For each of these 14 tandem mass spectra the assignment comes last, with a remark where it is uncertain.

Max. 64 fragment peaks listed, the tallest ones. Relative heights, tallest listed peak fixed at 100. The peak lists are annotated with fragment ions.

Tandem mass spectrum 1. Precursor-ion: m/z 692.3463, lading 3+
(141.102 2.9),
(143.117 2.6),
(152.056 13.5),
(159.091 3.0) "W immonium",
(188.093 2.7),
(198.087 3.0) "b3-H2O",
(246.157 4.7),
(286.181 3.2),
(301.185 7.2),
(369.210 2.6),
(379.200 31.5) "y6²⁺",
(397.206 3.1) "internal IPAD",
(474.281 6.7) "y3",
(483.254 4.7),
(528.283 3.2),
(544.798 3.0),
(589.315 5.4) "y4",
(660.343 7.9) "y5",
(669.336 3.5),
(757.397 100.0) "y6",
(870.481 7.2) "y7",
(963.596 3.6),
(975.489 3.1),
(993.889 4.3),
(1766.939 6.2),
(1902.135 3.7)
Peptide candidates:
1. GTGIFGDAAQGTEIPADIWR, probability 90%
Modified residues: none
Molecular formula: C92H139N25O30
Error: +2.5 ppm
Cleavages seen: 5 of 19
Species: Caenorhabditis elegans

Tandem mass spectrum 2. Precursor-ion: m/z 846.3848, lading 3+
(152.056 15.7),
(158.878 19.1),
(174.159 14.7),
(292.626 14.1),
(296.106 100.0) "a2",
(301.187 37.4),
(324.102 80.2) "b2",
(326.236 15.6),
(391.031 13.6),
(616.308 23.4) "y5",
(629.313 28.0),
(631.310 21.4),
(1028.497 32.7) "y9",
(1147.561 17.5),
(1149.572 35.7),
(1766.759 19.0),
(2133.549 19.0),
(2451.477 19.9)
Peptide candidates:
1. C(+57.02)YITSQNHGYAVDPDSLPADWK, probability 60%
2. another sequence or form, probability 40%

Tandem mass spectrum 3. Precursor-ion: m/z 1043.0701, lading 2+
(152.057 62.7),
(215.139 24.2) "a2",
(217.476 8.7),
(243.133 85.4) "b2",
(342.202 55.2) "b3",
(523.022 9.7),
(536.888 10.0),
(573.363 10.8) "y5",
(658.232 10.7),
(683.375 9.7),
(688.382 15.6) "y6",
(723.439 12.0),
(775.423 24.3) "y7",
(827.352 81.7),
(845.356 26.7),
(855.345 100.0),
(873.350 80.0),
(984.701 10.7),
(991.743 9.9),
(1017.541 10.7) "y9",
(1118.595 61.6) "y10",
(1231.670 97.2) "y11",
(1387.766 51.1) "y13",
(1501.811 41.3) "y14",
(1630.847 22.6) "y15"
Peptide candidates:
1. ELVLENGVLTEISDAEILK, probability 99%
Modified residues: none
Molecular formula: C92H157N21O33
Error: +0.2 ppm
Cleavages seen: 11 of 18
Species: Caenorhabditis elegans

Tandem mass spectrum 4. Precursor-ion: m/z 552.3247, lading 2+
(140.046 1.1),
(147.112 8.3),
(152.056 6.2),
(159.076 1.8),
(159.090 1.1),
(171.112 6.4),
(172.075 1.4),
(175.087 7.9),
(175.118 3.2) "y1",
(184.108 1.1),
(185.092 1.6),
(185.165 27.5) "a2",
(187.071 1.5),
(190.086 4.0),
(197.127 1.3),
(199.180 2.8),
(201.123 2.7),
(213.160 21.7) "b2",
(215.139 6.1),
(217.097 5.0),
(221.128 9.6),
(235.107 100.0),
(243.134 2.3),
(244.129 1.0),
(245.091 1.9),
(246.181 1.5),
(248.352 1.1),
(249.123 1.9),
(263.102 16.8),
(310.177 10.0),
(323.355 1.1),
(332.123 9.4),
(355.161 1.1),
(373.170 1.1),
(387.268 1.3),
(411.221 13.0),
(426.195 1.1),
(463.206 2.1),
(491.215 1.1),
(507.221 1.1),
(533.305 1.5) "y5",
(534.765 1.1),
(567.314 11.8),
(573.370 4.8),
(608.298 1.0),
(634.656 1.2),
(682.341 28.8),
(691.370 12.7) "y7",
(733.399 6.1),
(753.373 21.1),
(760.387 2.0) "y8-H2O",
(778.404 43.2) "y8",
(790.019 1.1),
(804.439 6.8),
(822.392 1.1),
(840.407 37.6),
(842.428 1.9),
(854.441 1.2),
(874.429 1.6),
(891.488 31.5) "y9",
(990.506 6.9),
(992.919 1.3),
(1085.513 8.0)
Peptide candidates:
1. VLISGTSSLAR, probability 99%
Modified residues: none
Molecular formula: C47H86N14O16
Error: +0.2 ppm
Cleavages seen: 5 of 10

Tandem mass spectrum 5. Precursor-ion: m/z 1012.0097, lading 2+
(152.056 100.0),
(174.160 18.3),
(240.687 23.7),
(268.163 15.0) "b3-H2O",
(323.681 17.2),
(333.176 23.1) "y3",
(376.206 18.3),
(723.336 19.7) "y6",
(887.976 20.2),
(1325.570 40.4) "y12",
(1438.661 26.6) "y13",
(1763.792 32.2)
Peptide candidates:
1. IATVSILGGSSQWFDQGEK, probability 60%
2. another sequence or form, probability 40%

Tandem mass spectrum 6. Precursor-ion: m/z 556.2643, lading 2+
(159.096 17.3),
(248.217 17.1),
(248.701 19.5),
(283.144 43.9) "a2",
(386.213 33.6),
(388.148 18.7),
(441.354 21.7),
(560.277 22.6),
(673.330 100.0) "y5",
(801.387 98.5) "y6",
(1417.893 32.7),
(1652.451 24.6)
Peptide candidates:
1. FYQFYSTR, probability 90%
Modified residues: none
Molecular formula: C54H70N12O14
Error: +0.5 ppm
Cleavages seen: 2 of 7
Species: Caenorhabditis elegans

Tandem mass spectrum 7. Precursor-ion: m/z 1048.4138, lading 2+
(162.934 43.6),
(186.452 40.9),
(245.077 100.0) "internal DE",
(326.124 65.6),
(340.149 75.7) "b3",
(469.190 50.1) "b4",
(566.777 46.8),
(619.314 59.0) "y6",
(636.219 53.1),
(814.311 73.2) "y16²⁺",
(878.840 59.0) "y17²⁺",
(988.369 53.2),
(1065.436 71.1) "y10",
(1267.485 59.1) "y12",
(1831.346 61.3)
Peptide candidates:
1. (-17.03)-QLDESSADSDSEDDGRSGDK, probability 90%
Modified residues: cyclisation to pyroglutamate on the N-terminus
Molecular formula: C79H122N24O43
Error: +1.6 ppm
Cleavages seen: 5 of 19
Species: Caenorhabditis elegans

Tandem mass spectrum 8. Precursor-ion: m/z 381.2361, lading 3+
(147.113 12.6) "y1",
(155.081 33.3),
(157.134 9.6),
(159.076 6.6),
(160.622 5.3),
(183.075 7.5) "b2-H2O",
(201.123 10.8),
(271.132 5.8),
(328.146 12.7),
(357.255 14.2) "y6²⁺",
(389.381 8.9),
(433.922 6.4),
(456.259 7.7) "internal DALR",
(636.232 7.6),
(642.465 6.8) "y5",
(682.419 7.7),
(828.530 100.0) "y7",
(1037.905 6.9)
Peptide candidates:
1. EAIDALRLLK, probability 90%
Modified residues: none
Molecular formula: C51H92N14O15
Error: -0.2 ppm
Cleavages seen: 4 of 9

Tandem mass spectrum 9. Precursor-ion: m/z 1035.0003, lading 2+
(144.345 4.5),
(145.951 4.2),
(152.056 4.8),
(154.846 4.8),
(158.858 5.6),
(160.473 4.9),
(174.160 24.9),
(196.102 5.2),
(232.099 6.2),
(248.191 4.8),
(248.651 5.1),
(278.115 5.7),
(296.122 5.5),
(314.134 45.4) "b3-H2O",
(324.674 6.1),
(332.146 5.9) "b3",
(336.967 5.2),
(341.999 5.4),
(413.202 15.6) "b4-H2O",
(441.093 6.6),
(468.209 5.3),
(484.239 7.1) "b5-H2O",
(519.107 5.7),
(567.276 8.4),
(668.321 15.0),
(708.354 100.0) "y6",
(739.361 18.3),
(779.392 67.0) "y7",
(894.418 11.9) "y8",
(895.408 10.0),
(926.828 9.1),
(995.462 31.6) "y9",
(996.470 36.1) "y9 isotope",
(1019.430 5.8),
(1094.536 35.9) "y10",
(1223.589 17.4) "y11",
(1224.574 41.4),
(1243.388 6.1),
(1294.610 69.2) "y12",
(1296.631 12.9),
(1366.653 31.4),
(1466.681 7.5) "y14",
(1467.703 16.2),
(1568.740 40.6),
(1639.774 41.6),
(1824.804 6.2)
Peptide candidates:
1. ETTVATTAAEVTDAPESTFK, probability 90%
Modified residues: none
Molecular formula: C88H141N21O36
Error: +0.6 ppm
Cleavages seen: 9 of 19
Species: Caenorhabditis elegans

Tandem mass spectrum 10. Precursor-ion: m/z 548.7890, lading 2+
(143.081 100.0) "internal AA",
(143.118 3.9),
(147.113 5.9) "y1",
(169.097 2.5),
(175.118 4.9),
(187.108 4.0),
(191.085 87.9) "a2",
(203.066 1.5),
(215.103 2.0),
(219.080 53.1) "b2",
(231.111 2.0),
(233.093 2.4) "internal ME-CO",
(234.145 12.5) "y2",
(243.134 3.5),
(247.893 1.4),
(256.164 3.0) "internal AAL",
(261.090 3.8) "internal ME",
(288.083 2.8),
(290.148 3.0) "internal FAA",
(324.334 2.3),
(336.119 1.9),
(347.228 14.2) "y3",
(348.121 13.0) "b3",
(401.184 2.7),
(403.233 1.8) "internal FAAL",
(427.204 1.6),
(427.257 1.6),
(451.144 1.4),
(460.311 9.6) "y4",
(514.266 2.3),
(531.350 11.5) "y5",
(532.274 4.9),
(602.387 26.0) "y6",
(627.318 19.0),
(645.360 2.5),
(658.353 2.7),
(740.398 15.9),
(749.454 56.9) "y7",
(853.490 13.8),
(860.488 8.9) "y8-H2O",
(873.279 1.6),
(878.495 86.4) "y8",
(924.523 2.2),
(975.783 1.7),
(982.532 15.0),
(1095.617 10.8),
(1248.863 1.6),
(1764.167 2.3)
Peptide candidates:
1. SMEFAALLSK, probability 99%
Modified residues: none
Molecular formula: C49H81N11O15S
Error: +0.0 ppm
Cleavages seen: 8 of 9
Species: Caenorhabditis elegans

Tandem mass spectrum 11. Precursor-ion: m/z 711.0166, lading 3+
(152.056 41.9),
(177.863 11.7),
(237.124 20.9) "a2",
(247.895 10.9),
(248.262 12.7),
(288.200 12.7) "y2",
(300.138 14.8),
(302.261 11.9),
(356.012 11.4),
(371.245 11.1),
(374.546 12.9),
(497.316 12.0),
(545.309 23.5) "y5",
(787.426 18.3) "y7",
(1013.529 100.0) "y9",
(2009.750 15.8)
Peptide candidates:
1. TYNVTGFSFTPEEIADAIR, probability 60%
2. another sequence or form, probability 40%

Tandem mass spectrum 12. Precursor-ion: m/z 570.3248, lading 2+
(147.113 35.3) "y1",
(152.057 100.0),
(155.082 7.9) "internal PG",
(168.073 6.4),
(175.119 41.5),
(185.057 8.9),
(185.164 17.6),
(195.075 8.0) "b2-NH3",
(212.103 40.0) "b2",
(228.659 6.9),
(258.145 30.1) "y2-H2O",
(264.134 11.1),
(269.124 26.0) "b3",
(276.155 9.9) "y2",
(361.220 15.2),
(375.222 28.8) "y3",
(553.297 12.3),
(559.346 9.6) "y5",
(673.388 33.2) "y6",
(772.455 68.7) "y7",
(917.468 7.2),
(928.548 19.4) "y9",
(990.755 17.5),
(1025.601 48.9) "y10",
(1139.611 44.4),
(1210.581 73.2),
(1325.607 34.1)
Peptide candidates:
1. NPGVVNAIVEK, probability 99%
Modified residues: none
Molecular formula: C50H86N14O16
Error: +0.4 ppm
Cleavages seen: 9 of 10
Species: Caenorhabditis elegans

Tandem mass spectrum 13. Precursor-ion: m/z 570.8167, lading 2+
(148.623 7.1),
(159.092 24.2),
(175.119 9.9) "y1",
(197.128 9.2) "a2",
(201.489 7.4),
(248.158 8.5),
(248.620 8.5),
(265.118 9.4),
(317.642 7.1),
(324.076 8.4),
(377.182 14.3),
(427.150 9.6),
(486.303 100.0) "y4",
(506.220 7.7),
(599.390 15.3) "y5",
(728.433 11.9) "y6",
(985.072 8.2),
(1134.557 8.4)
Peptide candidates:
1. (-17.03)-QLSTELPTLR, probability 90%
Modified residues: cyclisation to pyroglutamate on the N-terminus
Molecular formula: C50H85N13O17
Error: +0.2 ppm
Cleavages seen: 4 of 9
Species: Caenorhabditis elegans

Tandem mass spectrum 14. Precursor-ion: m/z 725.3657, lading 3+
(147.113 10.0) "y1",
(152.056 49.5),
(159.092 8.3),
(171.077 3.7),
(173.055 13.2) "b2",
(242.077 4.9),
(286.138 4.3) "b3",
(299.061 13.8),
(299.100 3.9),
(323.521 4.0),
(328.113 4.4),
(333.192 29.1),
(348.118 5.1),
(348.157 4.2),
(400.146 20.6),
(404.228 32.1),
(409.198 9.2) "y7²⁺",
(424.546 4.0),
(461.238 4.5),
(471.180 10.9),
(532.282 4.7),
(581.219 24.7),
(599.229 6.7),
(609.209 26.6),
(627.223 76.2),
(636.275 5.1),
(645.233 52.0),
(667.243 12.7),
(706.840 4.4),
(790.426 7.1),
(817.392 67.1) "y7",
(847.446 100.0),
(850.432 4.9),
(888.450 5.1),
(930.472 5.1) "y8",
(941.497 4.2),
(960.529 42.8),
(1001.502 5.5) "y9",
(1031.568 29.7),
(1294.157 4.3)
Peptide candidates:
1. GDIPSYIAVQEALPDDTIEK, probability 90%
Modified residues: none
Molecular formula: C96H152N22O35
Error: -1.7 ppm
Cleavages seen: 6 of 19
Species: Caenorhabditis elegans

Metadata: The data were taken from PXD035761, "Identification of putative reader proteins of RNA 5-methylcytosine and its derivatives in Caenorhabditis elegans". Species of origin: Caenorhabditis elegans. Whole-worm lysate pulldown with biotinylated modified RNA baits; TCEP reduction, iodoacetamide alkylation, Lys-C/trypsin digestion, C18 desalting; nano RP-LC (50 cm EASY-Spray C18, 4 h gradient) on Q Exactive, DDA top-15 HCD; MaxQuant, iBAQ. Proteolysis: trypsin. What were the spectra measured on? Q Exactive. Fragment m/z values are singly charged equivalents where a charge could be assigned, and as recorded otherwise.